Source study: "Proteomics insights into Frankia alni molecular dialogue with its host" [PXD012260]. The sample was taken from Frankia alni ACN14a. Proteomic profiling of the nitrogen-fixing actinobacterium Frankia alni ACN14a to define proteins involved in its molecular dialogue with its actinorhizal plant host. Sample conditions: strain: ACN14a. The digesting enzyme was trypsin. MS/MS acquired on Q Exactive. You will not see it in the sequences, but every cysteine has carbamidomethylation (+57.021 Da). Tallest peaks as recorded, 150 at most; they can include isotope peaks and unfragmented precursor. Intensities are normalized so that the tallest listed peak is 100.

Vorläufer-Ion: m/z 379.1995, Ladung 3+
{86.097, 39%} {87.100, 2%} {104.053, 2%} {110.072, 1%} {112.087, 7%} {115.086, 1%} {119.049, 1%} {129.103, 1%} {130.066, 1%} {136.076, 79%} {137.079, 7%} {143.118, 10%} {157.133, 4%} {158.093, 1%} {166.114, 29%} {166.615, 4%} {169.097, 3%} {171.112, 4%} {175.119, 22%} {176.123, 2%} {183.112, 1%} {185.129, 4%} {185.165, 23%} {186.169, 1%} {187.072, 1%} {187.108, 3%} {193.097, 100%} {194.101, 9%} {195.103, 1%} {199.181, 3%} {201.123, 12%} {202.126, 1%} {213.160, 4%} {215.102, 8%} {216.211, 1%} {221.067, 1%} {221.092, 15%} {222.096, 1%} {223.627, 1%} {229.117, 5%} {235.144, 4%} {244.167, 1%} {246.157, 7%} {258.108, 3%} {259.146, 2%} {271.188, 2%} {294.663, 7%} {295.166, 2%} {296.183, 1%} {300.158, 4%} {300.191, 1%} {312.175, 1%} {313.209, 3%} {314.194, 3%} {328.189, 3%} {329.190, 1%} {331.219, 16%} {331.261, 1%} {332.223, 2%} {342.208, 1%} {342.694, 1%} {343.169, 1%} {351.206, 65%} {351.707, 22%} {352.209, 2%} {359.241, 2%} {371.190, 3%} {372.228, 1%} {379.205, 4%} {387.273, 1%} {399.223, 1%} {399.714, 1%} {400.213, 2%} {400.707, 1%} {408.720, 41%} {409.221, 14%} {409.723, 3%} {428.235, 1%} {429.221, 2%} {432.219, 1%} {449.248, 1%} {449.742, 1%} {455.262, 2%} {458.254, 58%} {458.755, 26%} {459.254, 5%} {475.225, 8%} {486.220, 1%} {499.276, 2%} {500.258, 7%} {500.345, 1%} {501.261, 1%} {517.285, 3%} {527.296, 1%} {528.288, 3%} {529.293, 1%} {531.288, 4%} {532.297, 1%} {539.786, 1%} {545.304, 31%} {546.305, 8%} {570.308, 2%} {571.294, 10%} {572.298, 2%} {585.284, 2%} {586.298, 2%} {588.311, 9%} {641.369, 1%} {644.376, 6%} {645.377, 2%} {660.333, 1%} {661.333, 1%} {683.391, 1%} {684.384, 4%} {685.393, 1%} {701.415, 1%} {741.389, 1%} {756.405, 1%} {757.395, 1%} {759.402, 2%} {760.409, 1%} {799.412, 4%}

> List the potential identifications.
GYVDLAADRR
Conf.: confident
Close rivals: none

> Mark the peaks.
a2 = 193.10, imm Y = 136.08, y6++ = 351.21, y8++ = 458.25, y7++ = 408.72, imm L/I = 86.10, y2++ = 166.11, y8++ isotope = 458.76, y1 = 175.12, y6++ isotope = 351.71, y2 = 331.22, b2 = 221.09, y7++ isotope = 409.22, DL-CO internal = 201.12, y5-NH3 = 571.29, a2 isotope = 194.10, VD internal = 215.10, imm Y isotope = 137.08, y5++ = 294.66, imm R-NH3 = 112.09, y4-NH3 = 500.26, DL internal = 229.12, y8++ 2nd isotope = 459.25, LA-CO internal = 157.13, y7-NH3 = 799.41, DLA internal = 300.16, LA internal = 185.13, y2++ isotope = 166.62, y6-NH3 = 684.38, VDL internal = 328.19, DLAA internal = 371.19, y2-H2O = 313.21, y2-NH3 = 314.19, VD-CO internal = 187.11, y4 = 517.29, y7++ 2nd isotope = 409.72, AAD internal = 258.11, y3-NH3 = 429.22, y2 isotope = 332.22, y5-NH3 isotope = 572.30, y6++ 2nd isotope = 352.21, y4++ = 259.15, y5-H2O = 570.31, y4-H2O = 499.28, y5++ isotope = 295.17, y1 isotope = 176.12, imm L/I isotope = 87.10, y8-NH3++ = 449.74, y6-NH3++ = 342.69, y6-NH3 isotope = 685.39, b2 isotope = 222.10, y1-NH3 = 158.09, y4-NH3 isotope = 501.26, y8-H2O++ = 449.25, DL-CO internal isotope = 202.13, AD internal = 187.07, VDLA internal = 399.22, VDL internal isotope = 329.19, y9++ = 539.79, y7-H2O++ = 399.71, y6-H2O = 683.39, y3-H2O = 428.24, y3++ = 223.63, a2 2nd isotope = 195.10